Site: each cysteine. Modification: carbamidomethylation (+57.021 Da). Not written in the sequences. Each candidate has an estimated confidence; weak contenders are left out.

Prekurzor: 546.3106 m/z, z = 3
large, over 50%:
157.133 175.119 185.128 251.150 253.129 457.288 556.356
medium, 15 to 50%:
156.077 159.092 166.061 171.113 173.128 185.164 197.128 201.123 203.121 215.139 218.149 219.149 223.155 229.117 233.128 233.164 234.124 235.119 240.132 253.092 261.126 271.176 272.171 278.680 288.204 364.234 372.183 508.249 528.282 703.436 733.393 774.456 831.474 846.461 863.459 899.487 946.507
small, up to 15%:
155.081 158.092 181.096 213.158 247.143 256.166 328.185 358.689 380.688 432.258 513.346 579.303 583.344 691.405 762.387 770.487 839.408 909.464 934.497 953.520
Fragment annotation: {"y(1)-NH3": 158.092, "y(1)": 175.119, "a(2)": 223.155, "b(2)": 251.150, "y(2)": 272.171, "y(5)^2+": 278.680, "internal-LVD": 328.185, "b(3)": 364.234, "internal-FVGK": 432.258, "y(4)": 457.288, "y(5)": 556.356, "y(11)-NH3^2+": 579.303, "b(6)": 691.405, "y(7)": 774.456, "y(8)": 831.474, "b(8)": 863.459, "b(9)": 934.497, "y(9)": 946.507}
Leading candidate: LHLVDLN[+0.9840]GAFVGKPR
How sure: high
Competing matches: n/a
Modified residues: deamidation on N7; Precursor error: +0.2 ppm; Matched intensity: 35%; Taxon: Cupriavidus metallidurans; Order not shown by the fragments: L1-H2, V4-L6, G12-K13

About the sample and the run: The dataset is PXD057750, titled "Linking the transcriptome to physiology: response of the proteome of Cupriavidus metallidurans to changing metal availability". The sample material stems from Cupriavidus metallidurans CH34. Conditions of this sample: medium: Tris-buffered mineral salt medium with sodium gluconate. Protein cleavage by trypsin. Fragmentation by HCD; spectra measured on Orbitrap Exploris 480.